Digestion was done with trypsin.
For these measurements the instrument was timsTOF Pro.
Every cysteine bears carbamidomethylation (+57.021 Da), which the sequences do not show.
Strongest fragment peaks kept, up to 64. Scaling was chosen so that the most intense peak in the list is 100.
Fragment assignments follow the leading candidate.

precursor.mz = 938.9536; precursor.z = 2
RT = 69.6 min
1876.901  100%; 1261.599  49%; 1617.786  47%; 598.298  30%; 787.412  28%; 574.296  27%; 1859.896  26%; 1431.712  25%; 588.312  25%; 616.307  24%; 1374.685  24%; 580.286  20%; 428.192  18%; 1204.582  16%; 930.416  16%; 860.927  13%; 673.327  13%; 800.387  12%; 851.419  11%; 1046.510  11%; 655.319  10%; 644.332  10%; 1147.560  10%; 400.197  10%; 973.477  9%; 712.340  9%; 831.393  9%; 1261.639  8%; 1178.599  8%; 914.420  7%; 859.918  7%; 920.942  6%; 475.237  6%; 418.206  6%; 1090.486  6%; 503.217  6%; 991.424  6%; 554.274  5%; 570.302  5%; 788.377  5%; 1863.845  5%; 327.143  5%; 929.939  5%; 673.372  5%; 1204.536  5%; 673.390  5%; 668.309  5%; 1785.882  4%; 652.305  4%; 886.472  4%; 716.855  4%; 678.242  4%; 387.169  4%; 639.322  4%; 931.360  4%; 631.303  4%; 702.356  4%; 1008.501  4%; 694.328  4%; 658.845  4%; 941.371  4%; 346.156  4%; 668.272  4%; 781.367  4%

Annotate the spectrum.
1876.90: parent | 1261.60: y12 | 1617.79: y15 | 598.30: b6-H2O | 787.41: y7 | 574.30: y5 | 1431.71: y14 | 588.31: a6 | 616.31: b6 | 1374.69: y13 | 428.19: b4-H2O | 1204.58: y11 | 673.33: b7 | 800.39: y15-H2O++ | 851.42: y16-NH3++ | 1046.51: y9 | 655.32: b7-H2O | 1147.56: y10 | 712.34: b8-H2O | 831.39: b9 | 859.92: y16++ | 1090.49: b11 | 503.22: b5 | 991.42: b10 | 929.94: parent-H2O++ | 673.37: y6 | 1204.54: b12 | 886.47: y8 | 631.30: y12++

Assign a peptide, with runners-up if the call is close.
GTTWGLGGTCVNVGCIPK
Probability: 99%

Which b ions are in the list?
b5, b6, b7, b9, b10, b11 and b12.